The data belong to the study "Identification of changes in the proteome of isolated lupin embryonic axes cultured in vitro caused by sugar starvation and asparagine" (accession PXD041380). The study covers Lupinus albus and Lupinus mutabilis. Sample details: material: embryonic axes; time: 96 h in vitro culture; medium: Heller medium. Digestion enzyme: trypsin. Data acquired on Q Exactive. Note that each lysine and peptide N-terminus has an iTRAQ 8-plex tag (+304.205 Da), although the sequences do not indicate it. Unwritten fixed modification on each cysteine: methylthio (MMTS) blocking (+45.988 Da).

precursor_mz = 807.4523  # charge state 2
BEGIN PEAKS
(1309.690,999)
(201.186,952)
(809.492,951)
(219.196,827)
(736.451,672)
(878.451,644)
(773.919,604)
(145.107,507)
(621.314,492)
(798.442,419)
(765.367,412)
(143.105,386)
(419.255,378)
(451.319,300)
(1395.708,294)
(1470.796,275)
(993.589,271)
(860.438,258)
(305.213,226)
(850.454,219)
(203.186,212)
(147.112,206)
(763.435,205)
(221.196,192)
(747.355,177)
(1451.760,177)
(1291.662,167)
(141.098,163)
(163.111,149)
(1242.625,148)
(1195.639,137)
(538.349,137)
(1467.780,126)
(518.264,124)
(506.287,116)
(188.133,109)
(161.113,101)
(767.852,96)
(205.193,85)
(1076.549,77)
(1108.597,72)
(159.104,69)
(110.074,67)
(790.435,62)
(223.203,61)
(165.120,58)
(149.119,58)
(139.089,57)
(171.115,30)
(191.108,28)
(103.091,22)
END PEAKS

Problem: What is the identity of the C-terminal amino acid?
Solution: K (lysine).

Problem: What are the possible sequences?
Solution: NSN(deam)GSLPTSK
Estimated confidence: 99%

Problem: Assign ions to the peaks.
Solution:
451.319  y1 +K
538.349  y2 +S
736.451  y4 +PT
993.589  y7 +GSL
1195.639  y9 +SN(deam)
419.255  b1 +N
506.287  b2 +S
621.314  b3 +N(deam)
765.367  b5 +GS
878.451  b6 +L
1076.549  b8 +PT
747.355  b5-H2O
860.438  b6-H2O
850.454  a6
798.442  precursor-H2O^2
305.213  intact tag